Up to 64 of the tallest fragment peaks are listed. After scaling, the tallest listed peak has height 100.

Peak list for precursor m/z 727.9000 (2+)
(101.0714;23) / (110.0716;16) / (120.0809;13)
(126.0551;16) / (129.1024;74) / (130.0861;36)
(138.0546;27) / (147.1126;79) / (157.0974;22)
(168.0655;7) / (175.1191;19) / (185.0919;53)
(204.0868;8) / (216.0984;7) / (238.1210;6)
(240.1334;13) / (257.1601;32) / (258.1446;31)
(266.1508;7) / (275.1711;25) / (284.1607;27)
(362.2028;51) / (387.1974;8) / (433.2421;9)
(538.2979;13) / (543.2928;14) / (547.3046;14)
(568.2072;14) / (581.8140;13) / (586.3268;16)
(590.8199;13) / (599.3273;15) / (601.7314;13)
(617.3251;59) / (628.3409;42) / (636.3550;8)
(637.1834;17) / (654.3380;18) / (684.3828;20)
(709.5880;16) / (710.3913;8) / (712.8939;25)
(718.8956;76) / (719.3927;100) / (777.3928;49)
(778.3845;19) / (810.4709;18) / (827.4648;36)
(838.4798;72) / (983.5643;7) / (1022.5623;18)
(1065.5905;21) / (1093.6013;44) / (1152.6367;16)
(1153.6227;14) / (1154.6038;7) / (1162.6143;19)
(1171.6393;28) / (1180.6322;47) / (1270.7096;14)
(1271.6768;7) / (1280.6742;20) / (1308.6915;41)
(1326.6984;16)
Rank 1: SPVSTRPLPSASQK
Match confidence: 99%
Mods: none
Monoisotopic mass: 1453.7889 Da
Mass error: -2.4 ppm
Intensity explained: 73%
Bond coverage: 10 of 13
Stretches of unproven order: S4-T5, P7-L8, P9-S10
Marked peaks:
y1 147.1126
y2 275.1711
y3 362.2028
y4 433.2421
y6 617.3251
y8 827.4648
y9 983.5643
y11 1171.6393
y11²⁺ 586.3268
y12 1270.7096
y13²⁺ 684.3828
b2 185.0919
b3 284.1607
b6 628.3409
b8 838.4798
b10 1022.5623
b11 1093.6013
b11²⁺ 547.3046
b12 1180.6322
b12²⁺ 590.8199
b13 1308.6915
y1-H2O 129.1024
y1-NH3 130.0861
y2-H2O 257.1601
y2-NH3 258.1446
y11-H2O 1153.6227
b3-H2O 266.1508
b11-H2O²⁺ 538.2979
b12-H2O 1162.6143
b12-H2O²⁺ 581.8140
a2 157.0974
a12 1152.6367
precursor-H2O²⁺ 718.8956
precursor-NH3²⁺ 719.3927
internal SQ 216.0984
imm(Q) 101.0714

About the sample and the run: organism=Homo sapiens. Recorded for this sample: tag: FLAG. For digestion, trypsin was used. These are HCD spectra.